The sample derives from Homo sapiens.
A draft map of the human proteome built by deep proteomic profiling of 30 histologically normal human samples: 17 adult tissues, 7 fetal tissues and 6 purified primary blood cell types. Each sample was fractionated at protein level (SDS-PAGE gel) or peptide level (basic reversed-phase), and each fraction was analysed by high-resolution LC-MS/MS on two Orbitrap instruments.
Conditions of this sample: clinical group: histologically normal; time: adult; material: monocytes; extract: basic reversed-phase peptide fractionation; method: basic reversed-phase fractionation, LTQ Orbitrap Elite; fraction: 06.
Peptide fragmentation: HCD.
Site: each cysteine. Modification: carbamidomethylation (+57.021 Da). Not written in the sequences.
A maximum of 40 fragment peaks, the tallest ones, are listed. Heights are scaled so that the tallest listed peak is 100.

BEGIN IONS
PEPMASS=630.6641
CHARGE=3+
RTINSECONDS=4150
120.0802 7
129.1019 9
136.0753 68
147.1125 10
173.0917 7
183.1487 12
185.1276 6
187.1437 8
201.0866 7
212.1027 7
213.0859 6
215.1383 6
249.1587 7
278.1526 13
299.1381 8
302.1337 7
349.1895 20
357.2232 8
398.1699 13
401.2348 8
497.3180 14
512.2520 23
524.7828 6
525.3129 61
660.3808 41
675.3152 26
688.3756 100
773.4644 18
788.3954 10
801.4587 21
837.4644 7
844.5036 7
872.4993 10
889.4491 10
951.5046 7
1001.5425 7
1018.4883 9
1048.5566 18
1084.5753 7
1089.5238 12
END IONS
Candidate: RSIPAYLAETLYYAMK (confident, 99%)
Molecular formula: C88H136N20O24S
Error: -2.8 ppm
Intensity explained: 87%
Bonds covered: 12 of 15
Source protein: Annexin A5 (ANXA5, P08758)
Protein's organism: Homo sapiens
Stretches of unproven order: R1-I3, P4-A5
Assignments: {"y1-H2O": 129.1019, "immonium Y": 136.0753, "y1": 147.1125, "int AE-CO": 173.0917, "int LA": 185.1276, "int TL-CO": 187.1437, "int AE": 201.0866, "int TL": 215.1383, "y2": 278.1526, "int AET": 302.1337, "y3": 349.1895, "b3": 357.2232, "int YYA": 398.1699, "b7++": 401.2348, "a5": 497.3180, "y4": 512.2520, "b5": 525.3129, "a6": 660.3808, "y5": 675.3152, "b6": 688.3756, "a7": 773.4644, "y6": 788.3954, "b7": 801.4587, "a8": 844.5036, "b8": 872.4993, "y7": 889.4491, "b9": 1001.5425, "y8": 1018.4883, "b10-H2O": 1084.5753, "y9": 1089.5238}